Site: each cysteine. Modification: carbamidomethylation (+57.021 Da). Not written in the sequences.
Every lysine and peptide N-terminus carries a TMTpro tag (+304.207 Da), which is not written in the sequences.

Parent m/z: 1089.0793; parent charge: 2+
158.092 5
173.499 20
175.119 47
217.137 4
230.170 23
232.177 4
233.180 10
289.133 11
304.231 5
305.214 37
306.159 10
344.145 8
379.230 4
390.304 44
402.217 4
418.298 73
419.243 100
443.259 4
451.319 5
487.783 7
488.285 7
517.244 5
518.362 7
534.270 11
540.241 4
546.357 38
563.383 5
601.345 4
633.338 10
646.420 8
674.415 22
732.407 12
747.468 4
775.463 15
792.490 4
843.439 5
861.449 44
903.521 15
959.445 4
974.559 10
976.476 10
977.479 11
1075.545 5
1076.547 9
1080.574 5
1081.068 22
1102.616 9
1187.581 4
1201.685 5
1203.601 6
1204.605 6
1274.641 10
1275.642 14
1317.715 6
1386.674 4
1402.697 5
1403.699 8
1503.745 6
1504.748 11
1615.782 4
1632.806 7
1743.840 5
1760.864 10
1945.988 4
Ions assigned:
158.092,y1-NH3
175.119,y1
289.133,y2-NH3
305.214,tag ion
306.159,y2
344.145,internal-VDE
390.304,a1
402.217,y3-NH3
418.298,b1
419.243,y3
517.244,y4-NH3
518.362,a2
534.270,y4
546.357,b2
633.338,y5
646.420,a3
674.415,b3
732.407,y6
747.468,a4
775.463,b4
843.439,y7-H2O
861.449,y7
903.521,b5
959.445,y8-NH3
974.559,b6
976.476,y8
977.479,y8 iso1
1075.545,y9
1080.574,precursor-NH3++
1102.616,b7
1201.685,b8
1203.601,y10
1204.605,y10 iso1
1274.641,y11
1275.642,y11 iso1
1402.697,y12
1503.745,y13
1504.748,y13 iso1
Suggested sequence: LQQTQAQVDEVVDIMR - very high
Formula: C86[13C]7H158N24[15N]2O31S
Calculated mass: 2176.1483 Da
Precursor error: -1.9 ppm
Bond coverage: 15 of 15
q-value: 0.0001
Precursor neutral mass: 2176.144 Da

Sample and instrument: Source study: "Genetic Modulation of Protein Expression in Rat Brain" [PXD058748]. Sampled organism(s): Rattus norvegicus. Experimental condition: material: whole brain. Digestion protease: trypsin. How were the spectra acquired? On Orbitrap Fusion, using HCD.